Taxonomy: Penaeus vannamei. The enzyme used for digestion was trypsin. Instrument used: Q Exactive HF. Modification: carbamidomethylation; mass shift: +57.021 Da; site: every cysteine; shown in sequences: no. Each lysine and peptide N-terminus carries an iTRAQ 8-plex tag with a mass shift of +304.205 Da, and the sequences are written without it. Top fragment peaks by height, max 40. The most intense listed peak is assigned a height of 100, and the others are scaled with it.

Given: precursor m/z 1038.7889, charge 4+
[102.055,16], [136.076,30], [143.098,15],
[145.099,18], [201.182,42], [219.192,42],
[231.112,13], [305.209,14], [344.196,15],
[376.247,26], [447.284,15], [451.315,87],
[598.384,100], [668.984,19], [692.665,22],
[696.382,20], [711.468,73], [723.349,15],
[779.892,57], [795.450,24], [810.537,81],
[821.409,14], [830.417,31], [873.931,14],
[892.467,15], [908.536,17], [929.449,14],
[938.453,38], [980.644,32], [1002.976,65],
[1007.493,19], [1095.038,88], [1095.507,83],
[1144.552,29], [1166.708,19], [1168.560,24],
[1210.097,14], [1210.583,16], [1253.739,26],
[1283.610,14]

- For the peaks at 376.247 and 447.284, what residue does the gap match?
  That is a gap of 71.037, so it matches alanine (A) (residue mass 71.037).

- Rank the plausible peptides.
  1. AAASATDDHPFGITSEEALFTEYGLSADGIVLFK | high, 99%

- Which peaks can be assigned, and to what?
  451.315 is y1 | 598.384 is y2 | 711.468 is y3 | 810.537 is y4 | 980.644 is y6 | 1166.708 is y8 | 1253.739 is y9 | 376.247 is b1 | 447.284 is b2 | 892.467 is b7 | 1007.493 is b8 | 1144.552 is b9 | 723.349 is b12 2+ | 779.892 is b13 2+ | 830.417 is b14 2+ | 873.931 is b15 2+ | 938.453 is b16 2+ | 1002.976 is b17 2+ | 1095.038 is b19 2+ | 1168.560 is b20 2+ | 1283.610 is b22 2+ | 821.409 is b14-H2O 2+ | 929.449 is b16-H2O 2+ | 1210.097 is b21-H2O 2+ | 102.055 is immonium E | 136.076 is immonium Y | 305.209 is tag ion

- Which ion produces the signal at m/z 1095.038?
  The identity of the m/z 1095.038 peak is b19 2+: the first 19 residues (AAASATDDHPFGITSEEAL), charge 2+.

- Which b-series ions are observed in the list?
  b1, b2, b7, b8, b9, b12, b13, b14, b15, b16, b17, b19, b20 and b22.